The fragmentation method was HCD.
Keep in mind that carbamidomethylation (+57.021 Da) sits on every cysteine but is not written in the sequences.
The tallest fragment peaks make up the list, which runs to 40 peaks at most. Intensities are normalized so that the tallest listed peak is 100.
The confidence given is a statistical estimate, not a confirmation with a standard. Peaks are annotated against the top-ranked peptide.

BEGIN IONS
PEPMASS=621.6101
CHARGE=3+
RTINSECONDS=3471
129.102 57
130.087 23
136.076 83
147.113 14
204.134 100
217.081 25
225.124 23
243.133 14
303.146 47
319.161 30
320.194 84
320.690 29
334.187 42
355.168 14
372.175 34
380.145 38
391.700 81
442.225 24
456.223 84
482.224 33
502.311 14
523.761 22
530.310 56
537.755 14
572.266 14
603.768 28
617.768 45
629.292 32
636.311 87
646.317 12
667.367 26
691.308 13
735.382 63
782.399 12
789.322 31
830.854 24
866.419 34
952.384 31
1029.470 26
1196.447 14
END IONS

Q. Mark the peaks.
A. 147.113 y1 +K, 204.134 y2 +G, 319.161 y3 +N(deam), 482.224 y4 +Y, 629.292 y5 +F, 789.322 y6 +C, 952.384 y7 +Y, 1196.447 y9 +DE, 530.310 b4, 667.367 b5 +H, 334.187 b5^2, 782.399 b6 +D, 391.700 b6^2, 456.223 b7^2 +E, 537.755 b8^2 +Y, 617.768 b9^2 +C, 691.308 b10^2 +F, 129.102 y1-H2O, 130.087 y1-NH3, 303.146 b2-NH3, 502.311 a4, 136.076 Y immonium

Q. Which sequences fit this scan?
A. YRPLHDEYCFYN(deam)GK, probability 99%